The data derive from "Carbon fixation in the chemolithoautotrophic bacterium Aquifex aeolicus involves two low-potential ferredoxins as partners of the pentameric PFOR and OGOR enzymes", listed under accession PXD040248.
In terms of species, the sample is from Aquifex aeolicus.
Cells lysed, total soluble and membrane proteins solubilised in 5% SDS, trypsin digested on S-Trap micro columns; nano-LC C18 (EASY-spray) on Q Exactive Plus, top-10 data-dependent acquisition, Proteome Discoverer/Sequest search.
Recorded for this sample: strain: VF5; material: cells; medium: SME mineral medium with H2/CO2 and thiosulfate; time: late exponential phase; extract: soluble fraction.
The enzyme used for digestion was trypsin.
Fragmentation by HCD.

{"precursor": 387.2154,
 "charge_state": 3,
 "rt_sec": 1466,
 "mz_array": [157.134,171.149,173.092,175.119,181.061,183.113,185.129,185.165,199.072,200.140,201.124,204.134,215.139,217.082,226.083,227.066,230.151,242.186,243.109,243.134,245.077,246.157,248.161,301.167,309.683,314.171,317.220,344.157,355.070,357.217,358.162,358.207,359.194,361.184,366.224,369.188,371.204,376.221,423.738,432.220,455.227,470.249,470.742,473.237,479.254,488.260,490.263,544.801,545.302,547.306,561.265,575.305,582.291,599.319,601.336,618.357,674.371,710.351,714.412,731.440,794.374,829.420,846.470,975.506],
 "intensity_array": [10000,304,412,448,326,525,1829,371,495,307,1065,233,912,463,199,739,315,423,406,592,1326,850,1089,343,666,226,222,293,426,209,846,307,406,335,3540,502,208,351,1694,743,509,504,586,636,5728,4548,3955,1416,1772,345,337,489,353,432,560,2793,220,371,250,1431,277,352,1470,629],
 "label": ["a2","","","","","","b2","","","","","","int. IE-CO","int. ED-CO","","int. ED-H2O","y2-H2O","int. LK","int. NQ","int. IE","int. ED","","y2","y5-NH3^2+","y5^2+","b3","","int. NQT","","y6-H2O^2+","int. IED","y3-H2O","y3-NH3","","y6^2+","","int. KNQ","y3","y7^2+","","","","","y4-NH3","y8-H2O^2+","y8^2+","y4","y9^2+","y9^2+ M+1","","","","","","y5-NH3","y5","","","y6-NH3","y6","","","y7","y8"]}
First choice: AIEDLKNQTK
Estimated confidence: very high
Chemical formula: C49H86N14O18
Calculated monoisotopic mass: 1158.6245 Da
Mass error: -0.1 ppm
Intensity explained: 81%
Stretches of unproven order: T9-K10